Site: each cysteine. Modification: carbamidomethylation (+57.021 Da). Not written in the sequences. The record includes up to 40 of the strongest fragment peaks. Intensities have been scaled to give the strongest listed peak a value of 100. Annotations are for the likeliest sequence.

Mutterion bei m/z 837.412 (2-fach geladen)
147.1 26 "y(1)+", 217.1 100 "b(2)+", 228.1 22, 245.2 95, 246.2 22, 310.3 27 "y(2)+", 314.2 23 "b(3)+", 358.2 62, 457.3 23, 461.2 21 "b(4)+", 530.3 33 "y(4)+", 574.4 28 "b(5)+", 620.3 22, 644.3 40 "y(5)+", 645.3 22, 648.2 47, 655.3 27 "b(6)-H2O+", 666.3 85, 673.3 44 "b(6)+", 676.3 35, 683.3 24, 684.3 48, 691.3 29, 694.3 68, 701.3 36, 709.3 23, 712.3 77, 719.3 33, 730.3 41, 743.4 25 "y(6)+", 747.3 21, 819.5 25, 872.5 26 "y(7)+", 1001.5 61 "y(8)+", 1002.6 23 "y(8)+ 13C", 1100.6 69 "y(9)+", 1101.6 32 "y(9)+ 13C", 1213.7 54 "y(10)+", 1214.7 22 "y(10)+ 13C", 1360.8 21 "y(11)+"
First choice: TDPFLVEEVNGYYK, probability 99%
Molecular formula: C78H112N16O25 | Theoretical neutral mass: 1672.7985 Da | Intensity explained: 45% | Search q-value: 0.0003 | Measured neutral mass: 1672.809 Da | Residues whose order the peaks leave open: T1-D2, G11-Y12

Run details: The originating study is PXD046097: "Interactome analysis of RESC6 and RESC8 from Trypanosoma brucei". The biological material was derived from Trypanosoma brucei. Sample conditions: strain: procyclic form 29-13; material: mitochondrial extract; extract: streptavidin pulldown of biotinylated proteins; genotype: RESC8-TurboID, RESC14 RNAi. Digestion of the proteins employed trypsin. Instrument used: Orbitrap Fusion Lumos. Fragmentation used: HCD. Fragments were measured at unit resolution, so match them within 0.5 m/z.